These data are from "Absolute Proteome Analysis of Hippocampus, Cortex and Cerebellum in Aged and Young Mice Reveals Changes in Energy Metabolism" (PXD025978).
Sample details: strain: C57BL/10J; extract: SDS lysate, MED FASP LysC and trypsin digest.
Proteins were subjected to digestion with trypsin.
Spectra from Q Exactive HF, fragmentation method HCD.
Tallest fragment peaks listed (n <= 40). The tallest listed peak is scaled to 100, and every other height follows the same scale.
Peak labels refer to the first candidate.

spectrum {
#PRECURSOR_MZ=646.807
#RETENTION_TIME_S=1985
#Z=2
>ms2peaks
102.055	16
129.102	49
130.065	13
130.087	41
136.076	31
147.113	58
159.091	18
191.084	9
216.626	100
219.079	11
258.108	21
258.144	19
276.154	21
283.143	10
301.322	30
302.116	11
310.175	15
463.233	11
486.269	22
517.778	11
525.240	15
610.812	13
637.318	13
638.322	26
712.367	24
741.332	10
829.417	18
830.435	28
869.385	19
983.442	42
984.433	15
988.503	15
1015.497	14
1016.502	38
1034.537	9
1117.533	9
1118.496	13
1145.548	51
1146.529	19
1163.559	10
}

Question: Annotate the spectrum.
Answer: 102.055 imm E, 129.102 y1-H2O, 130.087 y1-NH3, 136.076 imm Y, 147.113 y1, 310.175 y2, 525.240 b4, 638.322 b5, 741.332 b6, 869.385 b7, 983.442 b8, 1163.559 y9-H2O

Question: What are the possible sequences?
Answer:
1. (pyro)-QRQEICQNYK - 0.99

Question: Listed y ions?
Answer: y1 and y2.

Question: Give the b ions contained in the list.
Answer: b4, b5, b6, b7 and b8.

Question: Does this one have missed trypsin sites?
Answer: 1 skipped, after R2.

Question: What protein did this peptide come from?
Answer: Annexin A6 (Anxa6, P14824), residues 54 to 63; the same sequence is also encoded elsewhere (other genes: 1).